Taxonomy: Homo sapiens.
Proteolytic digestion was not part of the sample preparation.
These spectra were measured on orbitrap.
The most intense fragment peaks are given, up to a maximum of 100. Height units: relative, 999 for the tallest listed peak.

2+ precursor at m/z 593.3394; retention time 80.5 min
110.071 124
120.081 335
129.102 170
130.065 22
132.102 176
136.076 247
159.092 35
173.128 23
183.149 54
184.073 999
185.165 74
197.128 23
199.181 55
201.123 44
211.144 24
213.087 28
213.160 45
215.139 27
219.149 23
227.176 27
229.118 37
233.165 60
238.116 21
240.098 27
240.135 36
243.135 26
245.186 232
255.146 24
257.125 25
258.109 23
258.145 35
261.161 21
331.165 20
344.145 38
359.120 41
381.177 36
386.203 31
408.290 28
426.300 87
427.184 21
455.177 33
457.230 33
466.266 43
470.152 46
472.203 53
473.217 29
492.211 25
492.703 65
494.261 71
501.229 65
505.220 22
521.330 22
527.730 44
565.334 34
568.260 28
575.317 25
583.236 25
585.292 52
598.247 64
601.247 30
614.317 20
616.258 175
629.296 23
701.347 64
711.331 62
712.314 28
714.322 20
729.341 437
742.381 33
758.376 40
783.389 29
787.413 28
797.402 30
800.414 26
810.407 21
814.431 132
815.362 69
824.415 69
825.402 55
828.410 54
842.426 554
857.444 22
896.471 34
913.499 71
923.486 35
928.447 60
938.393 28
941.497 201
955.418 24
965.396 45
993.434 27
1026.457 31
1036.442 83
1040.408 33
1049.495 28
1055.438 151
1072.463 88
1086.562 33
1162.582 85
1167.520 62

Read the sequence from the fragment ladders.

The neutral mass is 1184.664 Da for the 2+ precursor at m/z 593.3394.

Reading from the N-terminal end, the b series starts at a proton (1.007):
b2 258.145: +257.138 = maybe E + K, or R + T; order not shown
b3 386.203: +128.058 = Q
b4 501.229: +115.026 = D
b5 616.258: +115.029 = D
b6 729.341: +113.083 = L/I
b7 842.426: +113.085 = L/I
b8 941.497: +99.071 = V
Between the last b ion and the whole peptide (MH+ - H2O): 226.16 = tentatively L/I + L/I

That gives {257.138}QDDLLV{226.16}; these steps do not settle the rest. L stands for leucine or isoleucine, which have the same mass.

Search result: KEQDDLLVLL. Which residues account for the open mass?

257.138: KE, 257.138 by calculation
226.16: LL, 226.168 by calculation
Peptide mass: 1184.665 Da (calculated).

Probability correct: 99%
Fragment matches:
| m/z | ion |
|---|---|
| 132.102 | y1+ |
| 245.186 | y2+ |
| 258.145 | b2+ |
| 386.203 | b3+ |
| 501.229 | b4+ |
| 616.258 | b5+ |
| 729.341 | b6+ |
| 842.426 | b7+ |
| 941.497 | b8+ |
| 227.176 | y2-H2O+ |
| 240.135 | b2-H2O+ |
| 598.247 | b5-H2O+ |
| 711.331 | b6-H2O+ |
| 712.314 | b6-NH3+ |
| 824.415 | b7-H2O+ |
| 825.402 | b7-NH3+ |
| 923.486 | b8-H2O+ |
| 701.347 | a6+ |
| 814.431 | a7+ |
| 913.499 | a8+ |
| 344.145 | int DDL |
| 359.120 | int QDD |
| 457.230 | int DDLL |
| 472.203 | int QDDL |